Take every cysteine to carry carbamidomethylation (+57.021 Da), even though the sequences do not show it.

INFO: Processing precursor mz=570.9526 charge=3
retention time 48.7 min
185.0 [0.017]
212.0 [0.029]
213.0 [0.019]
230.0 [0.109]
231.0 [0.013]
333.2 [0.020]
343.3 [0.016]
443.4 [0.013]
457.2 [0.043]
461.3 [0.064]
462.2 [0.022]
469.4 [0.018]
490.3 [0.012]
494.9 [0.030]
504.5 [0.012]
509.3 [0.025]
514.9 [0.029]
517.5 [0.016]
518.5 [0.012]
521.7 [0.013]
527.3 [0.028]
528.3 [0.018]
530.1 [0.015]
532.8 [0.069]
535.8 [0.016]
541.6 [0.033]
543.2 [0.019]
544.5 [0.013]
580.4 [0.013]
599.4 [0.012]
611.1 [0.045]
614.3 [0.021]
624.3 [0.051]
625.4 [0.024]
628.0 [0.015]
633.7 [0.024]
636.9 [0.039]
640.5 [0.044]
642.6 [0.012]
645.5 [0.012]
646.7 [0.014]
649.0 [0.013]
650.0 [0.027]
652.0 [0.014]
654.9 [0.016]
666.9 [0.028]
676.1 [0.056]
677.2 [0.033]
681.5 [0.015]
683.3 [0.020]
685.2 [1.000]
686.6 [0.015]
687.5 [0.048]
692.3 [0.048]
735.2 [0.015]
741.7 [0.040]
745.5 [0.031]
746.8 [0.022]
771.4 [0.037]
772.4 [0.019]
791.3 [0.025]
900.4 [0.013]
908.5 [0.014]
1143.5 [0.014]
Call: DNIPKDKEFYQSRA
How sure: 99%
Matched intensity: 57%
Bond coverage: 7 of 13
From protein: Succinate dehydrogenase [ubiquinone] iron-sulfur subunit, mitochondrial (sdh2, P21911)
Residues: 164-177
Protein's organism: Schizosaccharomyces pombe
Neutral mass: 1709.836 Da
Fragment assignments: 212.0 [b2-H2O] | 230.0 [b2] | 461.3 [y4] | 462.2 [y4 iso1] | 514.9 [y8 2+] | 532.8 [y13 3+] | 624.3 [y5] | 625.4 [y5 iso1] | 685.2 [y11 2+] | 741.7 [y12 2+] | 771.4 [y6] | 772.4 [y6 iso1]

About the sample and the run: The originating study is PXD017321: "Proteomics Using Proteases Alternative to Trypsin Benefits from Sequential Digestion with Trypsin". Organism(s): Schizosaccharomyces pombe OY26. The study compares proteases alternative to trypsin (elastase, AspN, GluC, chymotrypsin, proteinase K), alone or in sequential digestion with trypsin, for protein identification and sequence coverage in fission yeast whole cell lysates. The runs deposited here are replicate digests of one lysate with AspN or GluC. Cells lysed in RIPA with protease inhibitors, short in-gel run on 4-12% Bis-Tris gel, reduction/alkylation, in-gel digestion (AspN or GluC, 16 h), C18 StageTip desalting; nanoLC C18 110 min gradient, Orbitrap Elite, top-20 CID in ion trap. Recorded for this sample: strain: oy26; material: whole cell lysate; extract: in-gel digest with AspN. Proteolysis was carried out with Asp-N. Note that the data were acquired on LTQ Orbitrap Elite with CID fragmentation. Fragments were measured at unit resolution, so match them within 0.5 m/z.